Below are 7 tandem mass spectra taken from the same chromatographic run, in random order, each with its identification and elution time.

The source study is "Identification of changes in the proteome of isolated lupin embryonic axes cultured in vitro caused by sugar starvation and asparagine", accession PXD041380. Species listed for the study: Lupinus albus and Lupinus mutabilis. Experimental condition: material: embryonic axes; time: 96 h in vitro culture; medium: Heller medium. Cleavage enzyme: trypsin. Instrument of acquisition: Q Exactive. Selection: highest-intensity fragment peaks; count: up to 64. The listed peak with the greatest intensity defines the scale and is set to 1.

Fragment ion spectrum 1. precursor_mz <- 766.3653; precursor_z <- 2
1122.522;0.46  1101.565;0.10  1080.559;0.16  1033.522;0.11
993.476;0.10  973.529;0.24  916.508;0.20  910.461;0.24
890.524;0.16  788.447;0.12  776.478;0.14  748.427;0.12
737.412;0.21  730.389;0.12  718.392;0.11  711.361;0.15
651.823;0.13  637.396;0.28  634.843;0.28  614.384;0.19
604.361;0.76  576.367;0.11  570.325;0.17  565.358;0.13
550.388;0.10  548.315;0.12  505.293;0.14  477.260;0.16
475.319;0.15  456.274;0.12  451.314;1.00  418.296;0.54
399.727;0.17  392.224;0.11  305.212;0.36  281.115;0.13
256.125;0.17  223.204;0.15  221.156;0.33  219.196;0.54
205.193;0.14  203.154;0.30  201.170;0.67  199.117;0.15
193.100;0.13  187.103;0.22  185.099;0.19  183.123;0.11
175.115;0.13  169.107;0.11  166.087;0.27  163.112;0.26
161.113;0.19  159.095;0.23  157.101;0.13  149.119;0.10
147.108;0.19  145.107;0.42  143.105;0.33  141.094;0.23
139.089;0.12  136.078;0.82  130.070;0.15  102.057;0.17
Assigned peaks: y1 = 166.087, y2 = 281.115, b1 = 418.296, b2 = 475.319, b3 = 604.361, b5 = 788.447, b6 = 916.508, b7 = 973.529, a3 = 576.367, immonium E = 102.057, immonium Y = 136.078, intact tag = 305.212
Suggested sequence: [iTRAQ8plex]-LGEPSQGYDDF (prob. 99%)
tR = 90.6 min

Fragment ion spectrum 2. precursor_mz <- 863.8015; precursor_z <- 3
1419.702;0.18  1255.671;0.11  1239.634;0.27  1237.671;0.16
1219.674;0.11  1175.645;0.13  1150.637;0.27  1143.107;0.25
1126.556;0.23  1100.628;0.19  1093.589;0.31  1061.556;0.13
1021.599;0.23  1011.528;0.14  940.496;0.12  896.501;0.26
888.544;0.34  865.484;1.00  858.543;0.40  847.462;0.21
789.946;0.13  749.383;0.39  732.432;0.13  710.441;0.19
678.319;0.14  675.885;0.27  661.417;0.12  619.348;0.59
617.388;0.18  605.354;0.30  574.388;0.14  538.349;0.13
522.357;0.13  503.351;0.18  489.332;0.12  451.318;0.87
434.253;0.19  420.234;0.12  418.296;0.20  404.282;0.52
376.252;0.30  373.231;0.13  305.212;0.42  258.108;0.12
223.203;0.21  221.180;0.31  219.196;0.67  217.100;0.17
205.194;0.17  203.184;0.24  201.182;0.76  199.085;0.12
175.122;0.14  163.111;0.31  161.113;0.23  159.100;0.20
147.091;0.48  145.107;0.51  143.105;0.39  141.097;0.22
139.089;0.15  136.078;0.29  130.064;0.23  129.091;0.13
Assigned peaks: y1 = 451.318, y2 = 538.349, y4 = 710.441, y6 = 896.501, y7 = 1011.528, y8 = 1126.556, y9 = 1239.634, b1 = 404.282, b2 = 503.351, b3 = 574.388, b4 = 661.417, b6 = 888.544, b8 = 1100.628, b9^2 = 619.348, b10^2 = 675.885, b11^2 = 732.432, b12^2 = 789.946, b13^2 = 847.462, b15^2 = 940.496, b9-H2O = 1219.674, intact tag = 305.212
Suggested sequence: [iTRAQ8plex]-VVASVQPDHLLDDAN[Deamidated]TASK[iTRAQ8plex] (prob. 98%)
tR = 90.8 min

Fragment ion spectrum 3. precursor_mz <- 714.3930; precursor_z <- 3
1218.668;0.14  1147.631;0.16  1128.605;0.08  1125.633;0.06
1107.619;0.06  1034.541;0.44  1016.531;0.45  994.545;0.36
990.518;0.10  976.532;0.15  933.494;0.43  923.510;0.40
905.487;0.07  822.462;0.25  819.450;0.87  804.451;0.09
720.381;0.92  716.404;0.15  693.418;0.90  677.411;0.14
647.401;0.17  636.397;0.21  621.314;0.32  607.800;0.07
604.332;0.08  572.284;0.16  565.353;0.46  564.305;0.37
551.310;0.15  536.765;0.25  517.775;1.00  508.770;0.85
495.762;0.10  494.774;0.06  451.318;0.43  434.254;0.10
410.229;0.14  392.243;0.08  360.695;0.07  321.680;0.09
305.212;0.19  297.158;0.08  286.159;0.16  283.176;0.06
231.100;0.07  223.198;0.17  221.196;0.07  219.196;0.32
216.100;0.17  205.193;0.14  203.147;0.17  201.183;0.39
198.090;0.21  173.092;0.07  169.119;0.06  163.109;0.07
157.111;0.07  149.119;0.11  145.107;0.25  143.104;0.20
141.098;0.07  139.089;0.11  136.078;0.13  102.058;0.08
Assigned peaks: y1 = 451.318, y3 = 636.397, y4 = 693.418, y5 = 822.462, y6 = 923.510, y7 = 994.545, b1 = 392.243, b4 = 621.314, b5 = 720.381, b6 = 819.450, b7 = 933.494, b8 = 1034.541, b9 = 1147.631, b10 = 1218.668, y5-H2O = 804.451, y7-H2O = 976.532, b8-H2O = 1016.531, int(AT) = 173.092, intact tag = 305.212
Suggested sequence: [iTRAQ8plex]-SGN[Deamidated]GVVNTLATEGANK[iTRAQ8plex] (prob. 95%)
tR = 66.9 min

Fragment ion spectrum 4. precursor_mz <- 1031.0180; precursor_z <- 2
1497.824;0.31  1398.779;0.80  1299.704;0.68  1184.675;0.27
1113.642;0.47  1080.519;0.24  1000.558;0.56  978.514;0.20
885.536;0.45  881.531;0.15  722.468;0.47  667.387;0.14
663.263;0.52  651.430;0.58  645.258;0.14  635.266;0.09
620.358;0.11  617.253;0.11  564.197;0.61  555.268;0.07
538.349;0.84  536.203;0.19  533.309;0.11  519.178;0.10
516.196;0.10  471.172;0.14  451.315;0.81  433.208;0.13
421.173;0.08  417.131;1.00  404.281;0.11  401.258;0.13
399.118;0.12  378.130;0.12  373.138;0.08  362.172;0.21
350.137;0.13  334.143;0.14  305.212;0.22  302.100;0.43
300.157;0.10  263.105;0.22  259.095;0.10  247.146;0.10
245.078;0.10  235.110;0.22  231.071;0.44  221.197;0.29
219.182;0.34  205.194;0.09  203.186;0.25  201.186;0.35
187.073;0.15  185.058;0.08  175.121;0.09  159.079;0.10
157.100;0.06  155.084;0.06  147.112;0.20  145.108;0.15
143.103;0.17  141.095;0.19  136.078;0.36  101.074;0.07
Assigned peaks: y1 = 451.315, y2 = 538.349, y3 = 651.430, y4 = 722.468, y5 = 885.536, y6 = 1000.558, y7 = 1113.642, y8 = 1184.675, y9 = 1299.704, y10 = 1398.779, y11 = 1497.824, b3 = 302.100, b4 = 417.131, b5 = 564.197, b6 = 663.263, b4-H2O = 399.118, b6-H2O = 645.258, a6 = 635.266, int(DAL) = 300.157, int(DFV) = 362.172, int(ADFV) = 433.208, immonium Y = 136.078, intact tag = 305.212
Suggested sequence: DDADFVVDALDYAISK[iTRAQ8plex] (prob. 99%)
tR = 169.7 min

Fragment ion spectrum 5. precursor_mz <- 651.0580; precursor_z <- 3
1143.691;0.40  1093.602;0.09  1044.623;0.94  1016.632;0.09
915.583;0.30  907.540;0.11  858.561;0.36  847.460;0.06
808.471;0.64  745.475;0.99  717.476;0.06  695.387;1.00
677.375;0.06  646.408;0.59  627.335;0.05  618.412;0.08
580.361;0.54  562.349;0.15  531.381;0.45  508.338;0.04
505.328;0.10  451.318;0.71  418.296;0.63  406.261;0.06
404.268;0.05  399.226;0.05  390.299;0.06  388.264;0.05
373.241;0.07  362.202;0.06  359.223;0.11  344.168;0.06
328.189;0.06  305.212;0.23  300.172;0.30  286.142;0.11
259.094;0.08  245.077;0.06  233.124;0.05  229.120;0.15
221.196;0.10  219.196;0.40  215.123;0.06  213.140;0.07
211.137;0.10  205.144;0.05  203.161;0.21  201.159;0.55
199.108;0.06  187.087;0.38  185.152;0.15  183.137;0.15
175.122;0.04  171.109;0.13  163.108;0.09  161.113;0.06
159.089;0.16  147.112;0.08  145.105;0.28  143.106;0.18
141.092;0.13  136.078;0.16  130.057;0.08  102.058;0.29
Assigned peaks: y1 = 451.318, y2 = 580.361, y3 = 695.387, y4 = 808.471, y5 = 907.540, y7 = 1093.602, b1 = 418.296, b2 = 531.381, b3 = 646.408, b4 = 745.475, b5 = 858.561, b6 = 915.583, b7 = 1044.623, b8 = 1143.691, y2-H2O = 562.349, y3-H2O = 677.375, a1 = 390.299, a3 = 618.412, a4 = 717.476, a7 = 1016.632, int(IN[Deamidated]) = 229.120, int(DE) = 245.077, int(GEV) = 286.142, int(IN[Deamidated]V) = 328.189, int(VIGE) = 399.226, intact tag = 305.212
Suggested sequence: [iTRAQ8plex]-IIN[Deamidated]VIGEVIDEK[iTRAQ8plex] (prob. 99%)
tR = 139.5 min

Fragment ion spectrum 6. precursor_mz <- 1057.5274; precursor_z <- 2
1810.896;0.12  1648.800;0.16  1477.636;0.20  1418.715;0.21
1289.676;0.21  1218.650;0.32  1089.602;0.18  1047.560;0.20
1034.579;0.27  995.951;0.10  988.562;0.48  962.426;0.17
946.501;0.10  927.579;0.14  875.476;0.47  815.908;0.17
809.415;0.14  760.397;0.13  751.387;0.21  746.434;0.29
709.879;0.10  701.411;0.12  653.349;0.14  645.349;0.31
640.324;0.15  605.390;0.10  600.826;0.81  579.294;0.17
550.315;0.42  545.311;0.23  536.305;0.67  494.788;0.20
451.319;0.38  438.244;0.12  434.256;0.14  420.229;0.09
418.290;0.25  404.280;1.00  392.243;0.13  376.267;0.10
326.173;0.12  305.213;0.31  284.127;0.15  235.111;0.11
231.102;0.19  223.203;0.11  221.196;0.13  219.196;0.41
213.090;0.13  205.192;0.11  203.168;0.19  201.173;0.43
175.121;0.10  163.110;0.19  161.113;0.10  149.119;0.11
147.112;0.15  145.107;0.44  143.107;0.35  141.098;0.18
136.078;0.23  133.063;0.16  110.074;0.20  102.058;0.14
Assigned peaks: b1 = 392.243, b3 = 550.315, b5 = 746.434, b6 = 875.476, b7 = 988.562, b8 = 1089.602, b9 = 1218.650, b10 = 1289.676, b11 = 1418.715, b13 = 1648.800, immonium Y = 136.078, intact tag = 305.213
Suggested sequence: [iTRAQ8plex]-SSAPVELTEAETEYAVN (prob. 99%)
tR = 99.3 min

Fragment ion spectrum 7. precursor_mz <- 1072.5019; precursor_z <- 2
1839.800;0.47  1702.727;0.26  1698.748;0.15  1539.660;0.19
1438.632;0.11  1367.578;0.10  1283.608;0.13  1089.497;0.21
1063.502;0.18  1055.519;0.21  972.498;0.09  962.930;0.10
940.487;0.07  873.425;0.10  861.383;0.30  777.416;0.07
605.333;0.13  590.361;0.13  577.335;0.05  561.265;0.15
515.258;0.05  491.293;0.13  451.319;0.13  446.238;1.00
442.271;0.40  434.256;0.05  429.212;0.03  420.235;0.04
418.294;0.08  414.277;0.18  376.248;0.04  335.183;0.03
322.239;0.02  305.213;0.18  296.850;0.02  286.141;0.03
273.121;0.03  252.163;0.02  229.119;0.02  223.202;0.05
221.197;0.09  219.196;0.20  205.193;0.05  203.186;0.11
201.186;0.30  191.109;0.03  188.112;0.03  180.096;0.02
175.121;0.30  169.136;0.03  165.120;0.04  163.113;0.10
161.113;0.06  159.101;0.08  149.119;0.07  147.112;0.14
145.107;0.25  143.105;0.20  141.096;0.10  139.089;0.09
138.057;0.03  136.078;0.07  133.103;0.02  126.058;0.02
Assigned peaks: y1 = 175.121, y4 = 446.238, y5 = 561.265, y7 = 861.383, y9 = 1089.497, y11 = 1367.578, y12 = 1438.632, y13 = 1539.660, y14 = 1702.727, b1 = 442.271, b2 = 605.333, b4 = 777.416, b5 = 940.487, b6 = 1055.519, b8 = 1283.608, b11 = 1698.748, y2-NH3 = 273.121, y4-NH3 = 429.212, a1 = 414.277, a2 = 577.335, precursor-H2O^2 = 1063.502, int(DL) = 229.119, immonium Y = 136.078, intact tag = 305.213
Suggested sequence: [iTRAQ8plex]-HYTAYDLDNWN[Deamidated]GVDR (prob. 99%)
tR = 78.3 min